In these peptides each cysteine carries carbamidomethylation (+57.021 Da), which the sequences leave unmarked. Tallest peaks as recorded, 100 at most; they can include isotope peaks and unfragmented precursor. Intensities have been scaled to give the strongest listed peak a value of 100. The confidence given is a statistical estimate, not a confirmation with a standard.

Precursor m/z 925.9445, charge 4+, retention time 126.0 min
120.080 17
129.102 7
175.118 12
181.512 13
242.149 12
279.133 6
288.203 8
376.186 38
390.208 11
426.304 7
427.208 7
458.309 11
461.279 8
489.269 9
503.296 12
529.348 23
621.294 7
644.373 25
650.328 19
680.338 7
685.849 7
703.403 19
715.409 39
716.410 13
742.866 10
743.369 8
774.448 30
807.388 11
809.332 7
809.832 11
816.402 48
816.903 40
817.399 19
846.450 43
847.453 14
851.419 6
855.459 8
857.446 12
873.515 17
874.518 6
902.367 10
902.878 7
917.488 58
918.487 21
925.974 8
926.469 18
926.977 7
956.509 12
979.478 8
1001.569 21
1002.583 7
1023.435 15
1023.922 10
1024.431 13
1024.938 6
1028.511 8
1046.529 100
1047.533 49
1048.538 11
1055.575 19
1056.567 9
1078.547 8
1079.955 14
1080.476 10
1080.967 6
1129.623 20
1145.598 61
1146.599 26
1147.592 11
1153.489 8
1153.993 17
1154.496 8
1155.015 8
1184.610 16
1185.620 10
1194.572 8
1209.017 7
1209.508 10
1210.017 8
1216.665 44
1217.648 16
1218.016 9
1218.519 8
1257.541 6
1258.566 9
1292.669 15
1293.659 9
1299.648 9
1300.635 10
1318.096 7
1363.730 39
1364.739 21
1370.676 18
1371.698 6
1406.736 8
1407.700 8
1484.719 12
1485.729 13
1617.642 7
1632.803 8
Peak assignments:
* 120.080 = F immonium
* 175.118 = y1
* 242.149 = b2
* 427.208 = y3
* 621.294 = y5
* 703.403 = b6
* 809.332 = y13++
* 809.832 = y13++ M+1
* 857.446 = b8
* 902.367 = y14++
* 1023.435 = y16++
* 1079.955 = y17++
* 1153.489 = y18++
* 1153.993 = y18++ M+1
* 1154.496 = y18++ M+2
* 1209.017 = y19-NH3++
* 1209.508 = y19-NH3++ M+1
* 1210.017 = y19-NH3++ M+2
* 1257.541 = y10
* 1258.566 = y20-NH3++
* 1617.642 = y13
Candidates, best first:
1) IQLPHNPGPITVQFINQWMNDTDCFLGHHDR | very likely
PTMs: only the fixed ones; Chemical formula: C164H242N48O47S2; Matched intensity: 14%; Cleavages seen: 12 of 30; Protein: Importin-8 (IPO8, O15397); Species: Homo sapiens
Probable co-eluting peptide: LFDIFSQQVATVIQSR (2+), giving b3 376.186, y3 390.208, b4 489.269, y7 774.448, y8 873.515, y9 1001.569, b9 1078.547, y10 1129.623, y11 1216.665, y12 1363.730

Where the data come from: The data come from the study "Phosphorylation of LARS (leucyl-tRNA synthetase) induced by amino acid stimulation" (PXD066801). The origin of the sample is Homo sapiens. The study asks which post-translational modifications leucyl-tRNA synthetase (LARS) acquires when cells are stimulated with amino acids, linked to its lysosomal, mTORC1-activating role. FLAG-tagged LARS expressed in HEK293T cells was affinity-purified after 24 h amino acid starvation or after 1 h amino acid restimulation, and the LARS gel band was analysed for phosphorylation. The sample: strain: HEK293T; material: cells; genotype: overexpression of FLAG-tagged LARS; extract: anti-FLAG affinity purification, in-gel digest of LARS band. Peptides were produced with trypsin as the protease. Spectrometer: Orbitrap Eclipse.